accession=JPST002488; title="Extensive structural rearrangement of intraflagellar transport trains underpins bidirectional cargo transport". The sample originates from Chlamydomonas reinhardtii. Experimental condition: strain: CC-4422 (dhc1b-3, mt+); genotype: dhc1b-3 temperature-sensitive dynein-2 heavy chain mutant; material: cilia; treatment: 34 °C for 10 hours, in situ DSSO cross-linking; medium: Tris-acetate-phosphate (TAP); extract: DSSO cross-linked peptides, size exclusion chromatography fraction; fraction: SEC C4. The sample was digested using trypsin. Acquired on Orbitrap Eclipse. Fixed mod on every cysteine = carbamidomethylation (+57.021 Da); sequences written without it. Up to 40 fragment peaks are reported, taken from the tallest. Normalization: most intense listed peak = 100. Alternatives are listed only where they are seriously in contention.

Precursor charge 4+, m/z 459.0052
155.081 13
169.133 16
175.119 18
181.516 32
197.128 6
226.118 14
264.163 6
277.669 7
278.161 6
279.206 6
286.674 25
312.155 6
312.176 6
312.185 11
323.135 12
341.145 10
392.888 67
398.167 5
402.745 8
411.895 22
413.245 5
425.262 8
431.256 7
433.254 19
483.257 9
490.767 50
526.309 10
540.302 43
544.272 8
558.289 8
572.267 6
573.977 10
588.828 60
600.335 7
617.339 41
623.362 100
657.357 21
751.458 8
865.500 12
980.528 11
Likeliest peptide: LKDGSVGPVDNKPTLHR
Reliability: confident
Chemical formula: C79H133N25O25
Precursor error: +0.7 ppm
Backbone bonds with an ion: 12 of 16
Measured neutral mass: 1831.992 Da
Residues the ladder does not order: K2-V6
Assigned peaks: 155.081 (GP internal), 169.133 (PV-CO internal), 175.119 (y1), 197.128 (PV internal), 312.155 (PVD internal), 312.176 (y2), 312.185 (y5++), 392.888 (y10+++), 411.895 (y11+++), 425.262 (y3), 433.254 (y7++), 483.257 (b5-H2O), 490.767 (y8++), 526.309 (y4), 540.302 (y9++), 573.977 (y16+++), 588.828 (y10++), 600.335 (b6), 617.339 (y11++), 623.362 (y5), 657.357 (b7), 751.458 (y6), 865.500 (y7), 980.528 (y8)